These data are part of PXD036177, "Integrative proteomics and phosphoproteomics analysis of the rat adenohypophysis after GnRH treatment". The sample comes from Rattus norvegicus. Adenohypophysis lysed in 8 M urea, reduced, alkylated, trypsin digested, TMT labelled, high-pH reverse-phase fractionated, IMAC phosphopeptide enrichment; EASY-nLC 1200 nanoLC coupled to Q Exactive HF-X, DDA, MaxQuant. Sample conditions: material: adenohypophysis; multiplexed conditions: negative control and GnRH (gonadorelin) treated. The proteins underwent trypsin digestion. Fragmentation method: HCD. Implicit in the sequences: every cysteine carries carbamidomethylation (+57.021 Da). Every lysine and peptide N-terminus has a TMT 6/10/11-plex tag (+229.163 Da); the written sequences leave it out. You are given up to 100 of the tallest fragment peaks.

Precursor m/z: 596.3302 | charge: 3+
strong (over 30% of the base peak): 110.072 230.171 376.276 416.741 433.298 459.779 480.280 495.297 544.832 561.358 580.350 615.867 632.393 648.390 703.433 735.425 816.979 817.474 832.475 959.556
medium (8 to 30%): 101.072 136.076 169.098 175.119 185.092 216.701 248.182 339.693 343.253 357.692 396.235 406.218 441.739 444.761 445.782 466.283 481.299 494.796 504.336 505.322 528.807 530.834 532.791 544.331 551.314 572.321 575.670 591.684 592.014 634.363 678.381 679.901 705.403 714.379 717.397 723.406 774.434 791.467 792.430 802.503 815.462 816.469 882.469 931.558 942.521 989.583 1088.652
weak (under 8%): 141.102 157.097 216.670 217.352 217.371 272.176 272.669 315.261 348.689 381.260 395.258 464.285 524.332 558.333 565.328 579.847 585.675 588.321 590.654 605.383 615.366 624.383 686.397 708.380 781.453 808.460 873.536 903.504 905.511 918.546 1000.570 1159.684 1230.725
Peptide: PHSYPALSAEQ[+0.9840]K
Match probability: 95%
Elemental formula: C75[13C]8H129N17[15N]2O24
Theoretical neutral mass: 1785.9667 Da
Intensity explained: 19%
Source protein: Fructose-bisphosphate aldolase C (Aldoc, P09117)
Fragment annotation: {"y1": 376.276, "y2": 505.322, "y3": 634.363, "y4": 705.403, "y5": 792.430, "y6": 905.511, "b2": 464.285, "b3": 551.314, "b4": 714.379, "b4^2+": 357.692, "b5^2+": 406.218, "b6": 882.469, "b6^2+": 441.739, "b4-18^2+": 348.689, "b8-18^2+": 532.791, "p-17^3+": 590.654, "imm. H": 110.072, "imm. Y": 136.076, "tag ion": 230.171}